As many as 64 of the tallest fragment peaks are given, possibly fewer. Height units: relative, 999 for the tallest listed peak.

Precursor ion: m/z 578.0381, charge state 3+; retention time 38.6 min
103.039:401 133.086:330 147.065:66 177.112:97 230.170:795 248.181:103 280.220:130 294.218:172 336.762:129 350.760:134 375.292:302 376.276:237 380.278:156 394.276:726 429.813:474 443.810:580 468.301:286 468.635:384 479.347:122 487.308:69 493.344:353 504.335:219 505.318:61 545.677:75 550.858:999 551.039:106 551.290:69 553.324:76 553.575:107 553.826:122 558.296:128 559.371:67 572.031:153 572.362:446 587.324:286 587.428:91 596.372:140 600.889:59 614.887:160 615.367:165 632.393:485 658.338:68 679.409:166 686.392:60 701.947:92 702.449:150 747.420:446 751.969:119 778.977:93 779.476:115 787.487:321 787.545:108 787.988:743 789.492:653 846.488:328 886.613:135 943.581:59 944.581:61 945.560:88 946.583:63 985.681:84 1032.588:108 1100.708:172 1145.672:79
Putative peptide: [TMT6plex]-LK[TMT6plex]SVVQNEK[TMT6plex]
Estimated confidence: 55%
Other candidates: [TMT6plex]-LK[TMT6plex]SVQVNEK[TMT6plex], probability 10%; [TMT6plex]-K[TMT6plex]LSVQVNEK[TMT6plex], probability 5%; other, probability 30%
Neutral mass: 1731.092 Da
Peaks accounted for (first sequence): 376.28 [y1] | 505.32 [y2] | 747.42 [y4] | 846.49 [y5] | 945.56 [y6] | 1032.59 [y7] | 350.76 [b2++] | 787.55 [b3] | 394.28 [b3++] | 886.61 [b4] | 443.81 [b4++] | 985.68 [b5] | 493.34 [b5++] | 487.31 [y2-H2O] | 572.03 [precursor-H2O+++] | 572.36 [precursor-NH3+++] | 230.17 [cleaved tag]

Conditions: The origin of the sample is Mus musculus. Sample conditions: strain: C57BL/6J; material: quadriceps muscle; extract: TiO2 phosphopeptide enrichment (acetyl-lysine flow-through); sex: male; mixed groups: young, aged, aged + Corylin, pooled reference. Digestion of the proteins employed trypsin. Recorded on Orbitrap Fusion Lumos.